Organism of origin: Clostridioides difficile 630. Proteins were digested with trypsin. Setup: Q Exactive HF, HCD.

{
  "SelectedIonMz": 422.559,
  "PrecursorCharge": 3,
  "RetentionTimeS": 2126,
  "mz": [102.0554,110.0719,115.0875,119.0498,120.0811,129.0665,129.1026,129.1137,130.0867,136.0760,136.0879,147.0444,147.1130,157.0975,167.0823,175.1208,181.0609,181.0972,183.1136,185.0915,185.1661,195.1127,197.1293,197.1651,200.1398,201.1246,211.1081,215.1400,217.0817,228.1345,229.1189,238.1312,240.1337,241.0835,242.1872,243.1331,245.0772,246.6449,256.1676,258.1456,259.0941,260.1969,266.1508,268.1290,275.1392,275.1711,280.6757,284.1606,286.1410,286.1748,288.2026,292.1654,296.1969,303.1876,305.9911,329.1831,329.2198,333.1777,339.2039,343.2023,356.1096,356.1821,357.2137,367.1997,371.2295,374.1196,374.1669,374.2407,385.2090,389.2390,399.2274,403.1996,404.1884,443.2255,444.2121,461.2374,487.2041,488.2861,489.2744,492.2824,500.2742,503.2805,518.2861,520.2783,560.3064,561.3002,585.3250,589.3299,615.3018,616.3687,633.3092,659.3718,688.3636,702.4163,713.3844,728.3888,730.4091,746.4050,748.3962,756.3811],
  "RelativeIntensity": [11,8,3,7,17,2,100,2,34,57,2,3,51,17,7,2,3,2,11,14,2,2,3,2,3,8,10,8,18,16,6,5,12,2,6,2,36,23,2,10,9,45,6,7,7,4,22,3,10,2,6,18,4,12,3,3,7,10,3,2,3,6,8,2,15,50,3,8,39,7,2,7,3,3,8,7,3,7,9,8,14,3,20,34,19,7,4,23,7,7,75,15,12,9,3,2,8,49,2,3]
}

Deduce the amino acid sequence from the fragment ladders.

The uncharged mass of the precursor at m/z 422.559 (3+) is 1264.655 Da.

y series from the C-terminal end, starting value H2O + H+ (19.018):
y1 147.1130: +128.0952 = K
y2 260.1969: +113.0839 = L/I
y3 389.2390: +129.0421 = E
y4 518.2861: +129.0471 = E
y5 633.3092: +115.0231 = D
Difference between MH+ and the last y ion: 632.35 = an unread stretch

Beginning at a proton (1.007), read the b ions from the N-terminus:
b2 292.1654: +291.1581 = a gap, perhaps K + Y
b4 520.2783: +228.1129 = a gap, perhaps D + L/I, or E + V, or M + P
b6 748.3962: +228.1179 = a gap, perhaps D + L/I, or E + V

Between the cleavages of b 520.2783 and y 633.3092, by the precursor mass: 113.08 = L/I

These steps get as far as [291.1581 Da][228.1129 Da]LDEELK, leaving the gaps open. I and L are not distinguished.

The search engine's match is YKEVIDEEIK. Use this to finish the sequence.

- YK: calculated 291.158, observed 291.1581
- EV: calculated 228.111, observed 228.1129
Its calculated mass is 1264.655 Da, and the precursor gives 1264.655.

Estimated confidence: high
Fragment ions:
- 102.0554: imm E
- 129.1026: y1-H2O
- 130.0867: y1-NH3
- 136.0760: imm Y
- 147.1130: y1
- 211.1081: b3++
- 242.1872: y2-H2O
- 260.1969: y2
- 275.1392: b2-NH3
- 292.1654: b2
- 339.2039: int. KEV-H2O
- 356.1096: int. DEE-H2O
- 357.2137: int. KEV
- 371.2295: y3-H2O
- 374.1196: int. DEE
- 389.2390: y3
- 403.1996: b3-H2O
- 404.1884: b3-NH3
- 487.2041: int. IDEE
- 492.2824: a4
- 500.2742: y4-H2O
- 518.2861: y4
- 520.2783: b4
- 615.3018: y5-H2O
- 633.3092: y5
- 728.3888: y6-H2O
- 748.3962: b6